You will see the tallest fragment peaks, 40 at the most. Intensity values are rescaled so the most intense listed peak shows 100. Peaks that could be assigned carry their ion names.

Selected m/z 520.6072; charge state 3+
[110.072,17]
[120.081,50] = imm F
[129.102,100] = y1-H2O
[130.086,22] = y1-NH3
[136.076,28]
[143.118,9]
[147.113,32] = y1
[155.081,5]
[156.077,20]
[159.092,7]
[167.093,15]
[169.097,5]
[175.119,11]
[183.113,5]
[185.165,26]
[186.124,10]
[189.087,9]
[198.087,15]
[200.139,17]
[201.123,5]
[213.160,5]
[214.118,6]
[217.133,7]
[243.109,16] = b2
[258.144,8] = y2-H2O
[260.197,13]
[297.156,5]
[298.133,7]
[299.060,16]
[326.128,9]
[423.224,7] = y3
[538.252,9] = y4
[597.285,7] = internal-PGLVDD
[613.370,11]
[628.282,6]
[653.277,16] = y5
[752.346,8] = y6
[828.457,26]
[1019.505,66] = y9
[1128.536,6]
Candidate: [Carbamidomethyl]-ANVAKPGLVDDFEK - leaning

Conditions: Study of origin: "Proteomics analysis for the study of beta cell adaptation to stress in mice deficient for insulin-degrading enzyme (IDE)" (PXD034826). The sample is from Mus musculus. Sample details: strain: NOD; material: pancreatic islets. The digesting enzyme was trypsin. What were the spectra measured on? timsTOF. Peaks come from MaxQuant's processed lists, in which most multiply charged fragments are given as 1+.